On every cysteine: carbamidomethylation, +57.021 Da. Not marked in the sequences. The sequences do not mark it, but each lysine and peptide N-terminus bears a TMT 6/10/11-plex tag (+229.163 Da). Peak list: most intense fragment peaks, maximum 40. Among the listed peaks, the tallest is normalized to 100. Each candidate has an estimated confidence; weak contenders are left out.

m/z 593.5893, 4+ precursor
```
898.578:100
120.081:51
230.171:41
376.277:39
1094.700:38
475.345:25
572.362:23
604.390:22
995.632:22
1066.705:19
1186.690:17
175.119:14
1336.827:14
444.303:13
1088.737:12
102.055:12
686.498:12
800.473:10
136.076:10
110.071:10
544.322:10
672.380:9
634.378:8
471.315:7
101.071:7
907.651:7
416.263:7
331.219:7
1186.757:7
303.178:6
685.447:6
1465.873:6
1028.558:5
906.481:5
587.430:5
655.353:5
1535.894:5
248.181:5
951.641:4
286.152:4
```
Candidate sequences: {"KVPDPVLEESFQQLQR": "99%"}
Modified residues: only the fixed ones
Molecular formula: C101[13C]8H177N25[15N]2O31
Mass error: -1.3 ppm
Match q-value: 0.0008
Protein: Periplakin (PPL, O60437)
Residues: 940-955
Protein's organism: Homo sapiens
Stretches of unproven order: P3-D4, S10-F11
Peak labels: 898.578 = b4, 120.081 = F immonium, 230.171 = intact tag, 1094.700 = b6, 604.390 = b7^2, 995.632 = b5, 1066.705 = a6, 175.119 = y1, 1336.827 = b8, 102.055 = E immonium, 686.498 = b2, 544.322 = y4, 672.380 = y5, 101.071 = Q immonium, 416.263 = y3, 303.178 = y2, 1465.873 = b9, 906.481 = y7, 587.430 = b1, 655.353 = y5-NH3, 286.152 = y2-NH3

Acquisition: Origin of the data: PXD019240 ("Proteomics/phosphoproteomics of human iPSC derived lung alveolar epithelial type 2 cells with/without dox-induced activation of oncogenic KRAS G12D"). The sample comes from Homo sapiens. Recorded for this sample: strain: iPSC line with NKX2-1 GFP and SFTPC tdTomato reporters; material: iPSC-derived alveolar epithelial type 2 cells; genotype: doxycycline-inducible KRAS G12D in AAVS1; extract: whole proteome; tmt mix: doxycycline vs vehicle. Proteolysis: trypsin. Note that the instrument was Q Exactive HF-X. Processing: isotope clusters collapsed and converted to charge 1; other peaks left as measured.